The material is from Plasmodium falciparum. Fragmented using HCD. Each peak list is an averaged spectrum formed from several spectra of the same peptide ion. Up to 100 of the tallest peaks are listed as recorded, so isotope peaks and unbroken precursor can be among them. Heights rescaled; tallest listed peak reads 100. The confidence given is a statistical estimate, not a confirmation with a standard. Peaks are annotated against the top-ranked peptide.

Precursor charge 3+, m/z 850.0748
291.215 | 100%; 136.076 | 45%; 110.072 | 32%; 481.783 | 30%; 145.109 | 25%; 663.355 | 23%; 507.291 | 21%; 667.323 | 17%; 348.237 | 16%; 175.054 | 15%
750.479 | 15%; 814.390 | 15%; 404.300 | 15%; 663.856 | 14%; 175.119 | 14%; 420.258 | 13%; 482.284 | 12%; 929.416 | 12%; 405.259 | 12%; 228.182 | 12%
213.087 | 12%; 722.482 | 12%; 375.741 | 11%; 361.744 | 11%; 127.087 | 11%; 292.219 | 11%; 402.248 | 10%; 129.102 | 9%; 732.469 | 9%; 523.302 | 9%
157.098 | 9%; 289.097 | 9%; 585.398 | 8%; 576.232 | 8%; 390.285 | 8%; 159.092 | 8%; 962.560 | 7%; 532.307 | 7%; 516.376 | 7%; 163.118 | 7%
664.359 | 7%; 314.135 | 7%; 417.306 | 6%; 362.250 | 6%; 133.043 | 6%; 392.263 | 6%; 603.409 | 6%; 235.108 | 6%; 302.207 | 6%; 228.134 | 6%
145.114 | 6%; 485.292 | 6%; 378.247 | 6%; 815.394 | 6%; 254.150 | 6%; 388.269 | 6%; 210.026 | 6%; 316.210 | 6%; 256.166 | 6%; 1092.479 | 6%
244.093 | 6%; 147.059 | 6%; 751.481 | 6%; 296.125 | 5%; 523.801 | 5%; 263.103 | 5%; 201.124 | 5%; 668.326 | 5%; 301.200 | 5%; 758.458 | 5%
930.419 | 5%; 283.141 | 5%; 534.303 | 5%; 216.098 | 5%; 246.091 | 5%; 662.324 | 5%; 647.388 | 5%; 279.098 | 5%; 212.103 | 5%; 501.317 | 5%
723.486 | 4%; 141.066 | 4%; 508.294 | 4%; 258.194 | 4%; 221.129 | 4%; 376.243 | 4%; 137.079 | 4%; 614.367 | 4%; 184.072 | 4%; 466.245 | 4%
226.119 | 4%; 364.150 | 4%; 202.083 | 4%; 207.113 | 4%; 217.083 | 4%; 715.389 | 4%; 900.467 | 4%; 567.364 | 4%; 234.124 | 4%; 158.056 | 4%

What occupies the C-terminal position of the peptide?
K, lysine.

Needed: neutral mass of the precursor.
The neutral mass is 2547.203 Da, from (m/z − 1.00728) × 3.

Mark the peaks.
y1 = 291.215, y2 = 420.258, y3 = 507.291, y3²⁺ = 254.150, y4 = 667.323, y5 = 814.390, y6 = 929.416, y7 = 1092.479, b1 = 417.306, b2 = 516.376, b3 = 603.409, b3²⁺ = 302.207, b4 = 750.479, b4²⁺ = 375.741, b6 = 962.560, b6²⁺ = 481.783, b7²⁺ = 532.307, b9²⁺ = 663.355, y2-H2O = 402.248, b3-H2O = 585.398, b4-H2O = 732.469, b7-H2O²⁺ = 523.302, a4 = 722.482, int(SF-CO) = 207.113, int(PD) = 213.087, int(DT) = 217.083, int(SF) = 235.108, int(FD) = 263.103, int(YD) = 279.098, int(PDT-H2O) = 296.125, int(PDT) = 314.135, int(DTF) = 364.150, int(PDTFD) = 576.232, imm C(cam) = 133.043, imm Y = 136.076, tag ion = 145.109, imm Y isotope = 137.079, y1 isotope = 292.219, b4²⁺ isotope = 376.243, b6²⁺ isotope = 482.284, y3 isotope = 508.294, b7-H2O²⁺ isotope = 523.801, b9²⁺ isotope = 663.856, b9²⁺ 2nd isotope = 664.359, y4 isotope = 668.326, a4 isotope = 723.486, b4 isotope = 751.481, y5 isotope = 815.394, y6 isotope = 930.419

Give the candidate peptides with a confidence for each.
[iTRAQ4plex]-K[iTRAQ4plex]VSFPDTFDMYDFC[Carbamidomethyl]SEK[iTRAQ4plex] [0.99]